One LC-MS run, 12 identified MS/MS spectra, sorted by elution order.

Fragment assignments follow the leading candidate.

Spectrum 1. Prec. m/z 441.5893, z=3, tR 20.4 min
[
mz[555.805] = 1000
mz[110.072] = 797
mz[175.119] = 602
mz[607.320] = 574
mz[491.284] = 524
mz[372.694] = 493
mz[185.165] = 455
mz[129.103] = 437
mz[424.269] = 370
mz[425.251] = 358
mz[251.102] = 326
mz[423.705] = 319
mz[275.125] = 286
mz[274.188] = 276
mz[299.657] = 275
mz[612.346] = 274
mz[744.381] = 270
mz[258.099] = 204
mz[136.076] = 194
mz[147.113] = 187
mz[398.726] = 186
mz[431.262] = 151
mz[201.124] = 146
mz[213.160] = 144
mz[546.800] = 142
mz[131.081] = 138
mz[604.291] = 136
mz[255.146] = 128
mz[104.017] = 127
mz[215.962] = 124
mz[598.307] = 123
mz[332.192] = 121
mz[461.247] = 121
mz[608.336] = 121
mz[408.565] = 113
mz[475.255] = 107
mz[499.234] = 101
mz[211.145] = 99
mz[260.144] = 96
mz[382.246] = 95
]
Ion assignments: [(175.119, "y1"), (185.165, "a2"), (213.160, "b2"), (398.726, "y7²⁺"), (408.565, "y11³⁺"), (491.284, "y9²⁺"), (546.800, "y10-H2O²⁺"), (555.805, "y10²⁺"), (612.346, "y11²⁺")]
Rank 1: VLEGKPAERPAR
Match confidence: good, 90%
Not ruled out: none close

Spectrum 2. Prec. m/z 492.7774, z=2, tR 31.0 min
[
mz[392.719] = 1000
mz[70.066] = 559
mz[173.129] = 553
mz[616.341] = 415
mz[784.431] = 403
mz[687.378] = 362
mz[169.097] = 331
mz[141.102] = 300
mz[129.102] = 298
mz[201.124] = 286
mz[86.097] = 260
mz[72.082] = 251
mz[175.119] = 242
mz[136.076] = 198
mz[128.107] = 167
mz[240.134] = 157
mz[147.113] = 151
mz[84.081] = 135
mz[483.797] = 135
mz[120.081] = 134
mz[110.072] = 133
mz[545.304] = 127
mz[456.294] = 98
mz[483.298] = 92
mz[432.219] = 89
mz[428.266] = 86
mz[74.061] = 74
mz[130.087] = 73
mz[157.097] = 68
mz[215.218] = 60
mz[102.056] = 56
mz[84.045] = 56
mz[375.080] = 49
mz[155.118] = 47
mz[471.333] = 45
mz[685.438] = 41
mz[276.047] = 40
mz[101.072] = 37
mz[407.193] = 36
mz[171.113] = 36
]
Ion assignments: [(70.066, "imm P"), (72.082, "imm V"), (74.061, "imm T"), (84.045, "imm E-H2O"), (86.097, "imm L/I"), (101.072, "imm Q"), (102.056, "imm E"), (141.102, "int(PA-CO)"), (169.097, "int(PA)"), (173.129, "a2"), (175.119, "y1"), (201.124, "b2"), (240.134, "int(PAA)"), (392.719, "y7²⁺"), (432.219, "y3"), (545.304, "y4"), (616.341, "y5"), (687.378, "y6"), (784.431, "y7")]
Rank 1: VTPAALQER
Match confidence: firm, 99%
Not ruled out: none close

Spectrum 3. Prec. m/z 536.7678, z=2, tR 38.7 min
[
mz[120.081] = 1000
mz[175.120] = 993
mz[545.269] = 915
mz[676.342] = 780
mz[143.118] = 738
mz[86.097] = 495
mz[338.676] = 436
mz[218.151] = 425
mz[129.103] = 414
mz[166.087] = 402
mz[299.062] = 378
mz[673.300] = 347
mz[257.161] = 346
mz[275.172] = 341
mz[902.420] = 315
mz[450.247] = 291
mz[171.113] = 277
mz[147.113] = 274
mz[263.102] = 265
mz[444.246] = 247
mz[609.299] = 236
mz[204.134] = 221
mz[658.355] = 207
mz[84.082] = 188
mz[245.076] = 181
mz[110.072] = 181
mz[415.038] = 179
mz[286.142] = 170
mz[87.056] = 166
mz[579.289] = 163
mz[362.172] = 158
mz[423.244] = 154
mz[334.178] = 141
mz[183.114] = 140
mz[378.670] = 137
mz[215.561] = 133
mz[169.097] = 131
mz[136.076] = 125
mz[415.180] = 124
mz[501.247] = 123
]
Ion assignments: [(86.097, "imm L/I"), (143.118, "a2"), (171.113, "b2"), (175.120, "y1"), (286.142, "b3"), (415.180, "b4"), (545.269, "y5"), (658.355, "y6"), (902.420, "y8")]
Rank 1: GIDELPSGER
Match confidence: firm, 99%
Not ruled out: none close

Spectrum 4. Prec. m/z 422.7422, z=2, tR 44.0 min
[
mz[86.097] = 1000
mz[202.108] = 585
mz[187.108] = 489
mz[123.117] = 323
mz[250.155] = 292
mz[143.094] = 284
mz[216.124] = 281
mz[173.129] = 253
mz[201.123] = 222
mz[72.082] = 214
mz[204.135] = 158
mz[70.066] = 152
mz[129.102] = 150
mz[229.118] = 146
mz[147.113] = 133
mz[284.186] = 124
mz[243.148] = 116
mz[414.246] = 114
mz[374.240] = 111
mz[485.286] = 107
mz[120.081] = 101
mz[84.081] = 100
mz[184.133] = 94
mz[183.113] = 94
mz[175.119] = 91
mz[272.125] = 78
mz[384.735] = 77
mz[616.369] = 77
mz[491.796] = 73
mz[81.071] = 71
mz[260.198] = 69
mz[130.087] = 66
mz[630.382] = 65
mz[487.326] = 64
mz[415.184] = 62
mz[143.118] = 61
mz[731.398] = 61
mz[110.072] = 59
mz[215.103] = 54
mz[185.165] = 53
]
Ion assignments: [(84.081, "imm K-NH3"), (86.097, "imm L/I"), (129.102, "y1-H2O"), (130.087, "y1-NH3"), (147.113, "y1"), (187.108, "y2-NH3"), (201.123, "a2"), (204.135, "y2"), (229.118, "b2"), (374.240, "y4"), (415.184, "int(DELG)"), (487.326, "y5"), (616.369, "y6"), (731.398, "y7")]
Rank 1: LDELGIGK
Match confidence: firm, 99%
Not ruled out: none close

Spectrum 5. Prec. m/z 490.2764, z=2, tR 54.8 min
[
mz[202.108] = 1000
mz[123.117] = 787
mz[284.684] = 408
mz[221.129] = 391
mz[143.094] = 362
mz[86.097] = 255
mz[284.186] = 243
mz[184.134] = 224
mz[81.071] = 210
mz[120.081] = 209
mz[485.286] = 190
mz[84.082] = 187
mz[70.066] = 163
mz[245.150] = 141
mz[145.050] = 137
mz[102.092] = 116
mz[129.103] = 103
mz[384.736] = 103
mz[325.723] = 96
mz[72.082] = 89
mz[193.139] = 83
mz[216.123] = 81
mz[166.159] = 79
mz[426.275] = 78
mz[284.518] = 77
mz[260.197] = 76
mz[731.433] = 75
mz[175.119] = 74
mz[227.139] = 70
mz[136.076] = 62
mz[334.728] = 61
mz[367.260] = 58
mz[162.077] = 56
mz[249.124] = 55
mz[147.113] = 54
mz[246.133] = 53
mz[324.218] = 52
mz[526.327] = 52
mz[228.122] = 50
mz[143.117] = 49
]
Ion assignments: [(72.082, "imm V"), (84.082, "imm K-NH3"), (86.097, "imm L/I"), (120.081, "imm F"), (129.103, "y1-H2O"), (147.113, "y1"), (221.129, "a2"), (249.124, "b2"), (260.197, "y2"), (731.433, "y7")]
Rank 1: TFSAVVDLK
Match confidence: good, 90%
Not ruled out: none close

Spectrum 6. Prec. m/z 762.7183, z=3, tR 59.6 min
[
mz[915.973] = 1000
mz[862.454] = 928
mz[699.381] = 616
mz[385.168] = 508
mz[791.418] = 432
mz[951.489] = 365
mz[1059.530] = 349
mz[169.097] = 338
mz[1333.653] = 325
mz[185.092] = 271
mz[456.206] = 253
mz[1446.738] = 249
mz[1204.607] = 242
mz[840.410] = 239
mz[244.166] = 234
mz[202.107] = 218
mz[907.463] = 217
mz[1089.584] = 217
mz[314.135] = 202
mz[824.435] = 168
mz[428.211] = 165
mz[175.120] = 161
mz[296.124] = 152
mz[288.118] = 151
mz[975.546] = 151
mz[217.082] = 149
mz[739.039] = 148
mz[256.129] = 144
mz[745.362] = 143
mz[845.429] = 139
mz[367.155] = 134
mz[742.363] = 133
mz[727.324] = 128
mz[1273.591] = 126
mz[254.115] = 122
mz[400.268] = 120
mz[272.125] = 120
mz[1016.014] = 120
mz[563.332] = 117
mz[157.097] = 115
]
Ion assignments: [(157.097, "int(PS-CO)"), (169.097, "b2"), (185.092, "int(PS)"), (217.082, "int(SE)"), (244.166, "y2"), (254.115, "int(PSS-H2O)"), (256.129, "b3"), (272.125, "int(PSS)"), (288.118, "int(SEA)"), (296.124, "int(PSE-H2O)"), (314.135, "int(PSE)"), (400.268, "y3"), (456.206, "b5"), (563.332, "y4"), (727.324, "b8"), (739.039, "y20³⁺"), (791.418, "y6"), (840.410, "b9"), (845.429, "y7-NH3"), (862.454, "y7"), (907.463, "y16-NH3²⁺"), (915.973, "y16²⁺"), (951.489, "y17²⁺"), (975.546, "y8"), (1016.014, "y18²⁺"), (1059.530, "y19²⁺"), (1089.584, "y9"), (1204.607, "y10"), (1333.653, "y11"), (1446.738, "y12")]
Rank 1: APSEAPSSIIEDNIANNYRPK
Match confidence: firm, 99%
Not ruled out: none close

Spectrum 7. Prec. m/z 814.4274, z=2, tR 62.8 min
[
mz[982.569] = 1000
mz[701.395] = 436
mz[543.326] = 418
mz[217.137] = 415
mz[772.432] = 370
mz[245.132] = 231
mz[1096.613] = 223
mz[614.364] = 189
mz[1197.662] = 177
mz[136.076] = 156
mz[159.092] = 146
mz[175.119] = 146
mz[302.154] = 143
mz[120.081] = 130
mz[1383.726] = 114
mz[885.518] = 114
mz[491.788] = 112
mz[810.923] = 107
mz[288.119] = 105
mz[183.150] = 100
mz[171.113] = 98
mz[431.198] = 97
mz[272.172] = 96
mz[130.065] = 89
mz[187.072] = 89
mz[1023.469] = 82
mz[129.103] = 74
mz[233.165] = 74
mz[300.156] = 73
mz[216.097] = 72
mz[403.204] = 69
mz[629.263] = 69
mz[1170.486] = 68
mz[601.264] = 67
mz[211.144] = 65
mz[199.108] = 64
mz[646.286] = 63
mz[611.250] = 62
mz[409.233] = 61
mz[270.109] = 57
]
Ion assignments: [(171.113, "int(LG)"), (175.119, "y1"), (183.150, "int(PL-CO)"), (187.072, "int(GE)"), (211.144, "int(PL)"), (216.097, "int(TN)"), (217.137, "a2"), (245.132, "b2"), (270.109, "int(GET-H2O)"), (288.119, "int(GET)"), (300.156, "int(LGE)"), (302.154, "b3"), (403.204, "a4"), (431.198, "b4"), (491.788, "y10²⁺"), (543.326, "y5"), (614.364, "y6"), (629.263, "b6-NH3"), (646.286, "b6"), (701.395, "y7"), (772.432, "y8"), (885.518, "y9"), (982.569, "y10"), (1096.613, "y11"), (1197.662, "y12"), (1383.726, "y14")]
Rank 1: MLGETNPLASAPGTIR
Match confidence: firm, 99%
Not ruled out: none close

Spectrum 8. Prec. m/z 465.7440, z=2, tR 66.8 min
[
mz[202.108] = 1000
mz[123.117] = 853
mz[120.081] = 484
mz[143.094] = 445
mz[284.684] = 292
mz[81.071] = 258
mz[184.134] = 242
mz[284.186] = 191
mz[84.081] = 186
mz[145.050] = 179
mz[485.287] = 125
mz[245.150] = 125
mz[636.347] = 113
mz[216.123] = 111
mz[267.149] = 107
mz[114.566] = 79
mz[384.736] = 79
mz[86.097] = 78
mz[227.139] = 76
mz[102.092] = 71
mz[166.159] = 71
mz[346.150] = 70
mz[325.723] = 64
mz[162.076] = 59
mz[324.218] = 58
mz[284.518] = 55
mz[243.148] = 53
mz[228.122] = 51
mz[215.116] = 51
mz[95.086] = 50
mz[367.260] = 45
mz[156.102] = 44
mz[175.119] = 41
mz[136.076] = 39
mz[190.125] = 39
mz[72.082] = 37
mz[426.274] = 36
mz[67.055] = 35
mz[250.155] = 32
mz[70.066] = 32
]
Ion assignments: [(86.097, "imm L/I"), (120.081, "imm F"), (175.119, "y1"), (267.149, "a2"), (636.347, "y5")]
Rank 1: FFSNLFR
Match confidence: good, 90%
Not ruled out: none close

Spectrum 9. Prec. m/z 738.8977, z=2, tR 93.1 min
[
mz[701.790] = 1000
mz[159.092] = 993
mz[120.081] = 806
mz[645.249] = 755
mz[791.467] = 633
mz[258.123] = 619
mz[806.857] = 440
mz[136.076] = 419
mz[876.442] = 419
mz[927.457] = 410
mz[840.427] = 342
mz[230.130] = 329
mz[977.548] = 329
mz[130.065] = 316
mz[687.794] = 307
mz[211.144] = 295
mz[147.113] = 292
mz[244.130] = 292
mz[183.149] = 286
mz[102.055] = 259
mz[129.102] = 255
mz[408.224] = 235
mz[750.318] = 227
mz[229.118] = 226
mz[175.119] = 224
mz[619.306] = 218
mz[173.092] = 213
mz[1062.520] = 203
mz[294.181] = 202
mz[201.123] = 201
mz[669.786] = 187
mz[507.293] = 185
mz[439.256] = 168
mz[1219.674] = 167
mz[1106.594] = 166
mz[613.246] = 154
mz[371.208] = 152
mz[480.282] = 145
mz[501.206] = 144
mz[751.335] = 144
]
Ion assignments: [(102.055, "imm E"), (129.102, "y1-H2O"), (136.076, "imm Y"), (147.113, "y1"), (159.092, "imm W"), (230.130, "a2"), (258.123, "b2"), (371.208, "b3"), (480.282, "y4"), (791.467, "y7"), (977.548, "y8"), (1106.594, "y9"), (1219.674, "y10")]
Rank 1: WALEWPTIGLYK
Match confidence: firm, 99%
Not ruled out: none close
Further peaks fit a co-eluting peptide: RNDDLHM[Oxidation]DM[Oxidation]EIPLVEALSGFEVNFK (4+, m/z 738.60): y2 294.181, y3 408.224, b4 501.206, y4 507.293, y7 840.427, y8 927.457

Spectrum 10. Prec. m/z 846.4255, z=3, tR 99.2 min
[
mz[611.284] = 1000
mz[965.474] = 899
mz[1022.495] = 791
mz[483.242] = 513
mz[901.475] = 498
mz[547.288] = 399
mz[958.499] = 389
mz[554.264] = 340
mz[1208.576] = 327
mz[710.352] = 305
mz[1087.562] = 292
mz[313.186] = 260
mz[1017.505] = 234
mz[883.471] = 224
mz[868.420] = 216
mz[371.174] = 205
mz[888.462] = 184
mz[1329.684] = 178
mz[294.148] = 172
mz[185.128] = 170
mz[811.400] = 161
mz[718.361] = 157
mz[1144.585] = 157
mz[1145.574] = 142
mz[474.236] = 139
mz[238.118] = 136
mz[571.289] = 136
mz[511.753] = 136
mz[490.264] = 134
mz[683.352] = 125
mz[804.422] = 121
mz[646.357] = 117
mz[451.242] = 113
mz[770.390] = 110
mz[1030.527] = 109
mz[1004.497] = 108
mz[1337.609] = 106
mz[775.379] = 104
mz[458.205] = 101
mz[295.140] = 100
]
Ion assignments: [(185.128, "b2"), (294.148, "y2"), (313.186, "b3"), (371.174, "int(PLC[Carbamidomethyl])"), (451.242, "y9-CH4SO²⁺"), (458.205, "int(PLC[Carbamidomethyl]S)"), (474.236, "y9-H2O²⁺"), (483.242, "y9²⁺"), (490.264, "y4-CH4SO"), (511.753, "y10²⁺"), (547.288, "y5-CH4SO"), (554.264, "y4"), (571.289, "int(PLC[Carbamidomethyl]SL)"), (611.284, "y5"), (646.357, "y6-CH4SO"), (683.352, "b6"), (710.352, "y6"), (718.361, "int(PLC[Carbamidomethyl]SLF)"), (770.390, "b7"), (804.422, "y8-CH4SO"), (811.400, "y7"), (868.420, "y8"), (883.471, "b8"), (901.475, "y9-CH4SO"), (958.499, "y10-CH4SO"), (965.474, "y9"), (1022.495, "y10"), (1030.527, "b9"), (1087.562, "b10"), (1208.576, "y11"), (1329.684, "b12"), (1337.609, "y12")]
Rank 1: LAQPLC[Carbamidomethyl]SLFGLEWGPGTVGPYM[Oxidation]K
Match confidence: firm, 99%
Not ruled out: none close

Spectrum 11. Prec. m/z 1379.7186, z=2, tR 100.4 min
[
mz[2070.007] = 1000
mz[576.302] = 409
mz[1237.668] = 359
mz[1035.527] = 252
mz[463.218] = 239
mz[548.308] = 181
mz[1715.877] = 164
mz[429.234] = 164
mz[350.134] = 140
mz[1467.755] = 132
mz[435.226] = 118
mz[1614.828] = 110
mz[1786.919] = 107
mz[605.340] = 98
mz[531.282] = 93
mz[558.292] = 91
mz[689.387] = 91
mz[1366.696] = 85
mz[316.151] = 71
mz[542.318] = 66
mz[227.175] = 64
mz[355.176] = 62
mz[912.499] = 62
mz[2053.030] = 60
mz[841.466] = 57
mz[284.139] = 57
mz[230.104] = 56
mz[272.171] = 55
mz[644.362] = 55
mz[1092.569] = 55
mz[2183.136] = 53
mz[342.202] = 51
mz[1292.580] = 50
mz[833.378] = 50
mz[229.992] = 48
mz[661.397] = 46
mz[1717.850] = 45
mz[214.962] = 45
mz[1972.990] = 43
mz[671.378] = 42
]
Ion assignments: [(227.175, "int(LL)"), (272.171, "y2"), (284.139, "int(PW)"), (316.151, "int(SDL)"), (342.202, "int(DLL)"), (350.134, "b3"), (355.176, "int(PWA)"), (429.234, "int(SDLL)"), (435.226, "a4"), (463.218, "b4"), (548.308, "a5"), (558.292, "b5-H2O"), (576.302, "b5"), (605.340, "y5"), (671.378, "b6-H2O"), (689.387, "b6"), (841.466, "y7"), (912.499, "y8"), (1035.527, "y18²⁺"), (1237.668, "y11"), (1467.755, "y13"), (1614.828, "y14"), (1715.877, "y15"), (1786.919, "y16"), (1972.990, "y17"), (2053.030, "y18-NH3"), (2183.136, "y19")]
Rank 1: FSDLLIPWATFTEPEVAHVGLYPR
Match confidence: firm, 99%
Not ruled out: none close

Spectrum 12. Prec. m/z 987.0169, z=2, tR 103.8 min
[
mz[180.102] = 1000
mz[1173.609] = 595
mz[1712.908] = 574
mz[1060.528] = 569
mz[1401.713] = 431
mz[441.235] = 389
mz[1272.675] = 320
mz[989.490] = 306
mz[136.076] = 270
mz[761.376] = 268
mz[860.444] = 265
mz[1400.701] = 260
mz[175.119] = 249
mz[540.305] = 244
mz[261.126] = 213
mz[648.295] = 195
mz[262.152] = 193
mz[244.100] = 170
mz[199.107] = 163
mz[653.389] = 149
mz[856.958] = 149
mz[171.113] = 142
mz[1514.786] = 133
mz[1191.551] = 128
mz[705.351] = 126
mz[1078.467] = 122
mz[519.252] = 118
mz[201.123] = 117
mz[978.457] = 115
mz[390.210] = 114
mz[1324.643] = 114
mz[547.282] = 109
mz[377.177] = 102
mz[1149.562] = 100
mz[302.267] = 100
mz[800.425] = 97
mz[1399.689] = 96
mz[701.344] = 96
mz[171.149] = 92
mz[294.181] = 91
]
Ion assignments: [(171.113, "int(PT-CO)"), (175.119, "y1"), (199.107, "int(PT)"), (261.126, "b2"), (294.181, "b3-CH4SO"), (390.210, "y3"), (441.235, "int(PTLE)"), (519.252, "y4"), (540.305, "int(PTLEV)"), (648.295, "y5"), (653.389, "int(PTLEVL)"), (701.344, "b6"), (761.376, "y6"), (800.425, "b7"), (856.958, "y15²⁺"), (860.444, "y7"), (989.490, "y8"), (1060.528, "y9"), (1173.609, "y10"), (1272.675, "y11"), (1401.713, "y12"), (1514.786, "y13"), (1712.908, "y15")]
Rank 1: LM[Oxidation]PTLEVLAEVLEESQR
Match confidence: firm, 99%
Not ruled out: none close

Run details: Source organism: Ectocarpus siliculosus. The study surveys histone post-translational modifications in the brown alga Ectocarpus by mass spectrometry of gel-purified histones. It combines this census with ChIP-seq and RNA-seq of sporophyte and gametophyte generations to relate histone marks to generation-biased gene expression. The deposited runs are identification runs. The sample: strain: Ec32; material: histones from isolated nuclei; extract: acid-extracted histones, SDS-PAGE gel band, protease digest. Digested with trypsin. Instrument used: Q Exactive HF-X. Fragmentation used: HCD.